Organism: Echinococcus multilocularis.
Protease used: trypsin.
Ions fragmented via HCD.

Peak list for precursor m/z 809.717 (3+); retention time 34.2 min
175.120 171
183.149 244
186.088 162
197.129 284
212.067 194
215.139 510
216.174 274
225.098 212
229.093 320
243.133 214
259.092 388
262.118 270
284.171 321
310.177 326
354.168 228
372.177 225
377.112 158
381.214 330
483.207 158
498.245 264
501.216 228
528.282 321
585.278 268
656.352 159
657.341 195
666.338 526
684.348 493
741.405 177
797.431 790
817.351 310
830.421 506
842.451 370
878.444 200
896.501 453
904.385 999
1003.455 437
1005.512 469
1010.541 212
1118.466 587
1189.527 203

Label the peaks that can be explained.
mz,ion
186.088,int(NA)
225.098,int(HS)
229.093,int(NN)
262.118,b2
310.177,y2
377.112,int(SC[Carbamidomethyl]E)
381.214,y3
498.245,b4
528.282,y4
585.278,b5
656.352,a6
666.338,b6-H2O
684.348,b6
797.431,b7
817.351,y6
896.501,b8
904.385,y7
1003.455,y8
1010.541,b9
1189.527,y10

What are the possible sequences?
FNVHSVIVNNNADVSC[Carbamidomethyl]EFAYK
Confidence in the match: 0.99

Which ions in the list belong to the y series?
y2, y3, y4, y6, y7, y8 and y10.

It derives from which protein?
von Willebrand factor A domain containing protein (EmuJ_001168700, A0A068Y018), residues 20 to 40.

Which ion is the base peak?
m/z 904.385, ion y7, the last 7 residues (SCEFAYK), charge 1+.